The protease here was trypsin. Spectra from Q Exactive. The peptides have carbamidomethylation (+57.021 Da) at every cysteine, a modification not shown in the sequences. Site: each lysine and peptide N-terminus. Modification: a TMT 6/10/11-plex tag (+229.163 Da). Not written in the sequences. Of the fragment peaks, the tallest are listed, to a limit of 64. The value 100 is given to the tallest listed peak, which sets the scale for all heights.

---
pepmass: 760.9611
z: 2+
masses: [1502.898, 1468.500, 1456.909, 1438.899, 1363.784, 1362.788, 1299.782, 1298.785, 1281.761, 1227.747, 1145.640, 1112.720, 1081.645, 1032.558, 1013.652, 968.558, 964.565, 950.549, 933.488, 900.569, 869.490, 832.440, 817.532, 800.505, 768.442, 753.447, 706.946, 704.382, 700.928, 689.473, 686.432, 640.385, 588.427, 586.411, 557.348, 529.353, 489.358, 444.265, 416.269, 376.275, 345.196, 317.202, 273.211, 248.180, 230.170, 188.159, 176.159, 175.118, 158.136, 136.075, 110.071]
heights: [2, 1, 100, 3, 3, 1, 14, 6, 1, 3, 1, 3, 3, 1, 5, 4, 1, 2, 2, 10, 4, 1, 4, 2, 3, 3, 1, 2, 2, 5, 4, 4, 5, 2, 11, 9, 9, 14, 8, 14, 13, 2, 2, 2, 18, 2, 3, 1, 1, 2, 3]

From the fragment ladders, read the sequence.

The neutral mass calculated from the precursor m/z 760.9611 and charge 2+ is 1519.908 Da.

y series | from C-terminus | start H2O + H+ (19.018):
y1 376.275: +357.257 = K(+229.16)
y2 489.358: +113.083 = L/I
y3 588.427: +99.069 = V
y4 689.473: +101.046 = T
y5 817.532: +128.059 = Q
y6 964.565: +147.033 = M(+15.99)
Gap between the last y ion and the whole peptide (MH+): 556.35 = a gap that this step does not resolve

b ions in order from the N-terminus, measured from a proton (1.007):
b1 345.196: +344.189 = D with the terminal +229.16
b2 444.265: +99.069 = V
b3 557.348: +113.083 = L/I
b4 704.382: +147.034 = M(+15.99)
b5 832.440: +128.058 = Q
b6 933.488: +101.048 = T
b7 1032.558: +99.070 = V
b8 1145.640: +113.082 = L/I
From the last b ion up to MH+ less water: 357.26 = K(+229.16)

DVIM[Oxidation]QTVLK matches; calculated mass 1519.905 Da. Caveat: nothing in these steps tells L from I.

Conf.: 0.99
Peak labels: 230.170 cleaved tag, 444.265 b2, 376.275 y1, 345.196 b1, 557.348 b3, 900.569 y6-CH4SO, 529.353 a3, 489.358 y2, 416.269 a2, 689.473 y4, 588.427 y3, 1013.652 y7-CH4SO, 640.385 b4-CH4SO, 817.532 y5, 869.490 b6-CH4SO, 968.558 b7-CH4SO, 768.442 b5-CH4SO, 1112.720 y8-CH4SO, 1081.645 b8-CH4SO, 800.505 y5-NH3, 317.202 a1, 933.488 b6, 704.382 b4, 1032.558 b7, 964.565 y6, 1145.640 b8, 832.440 b5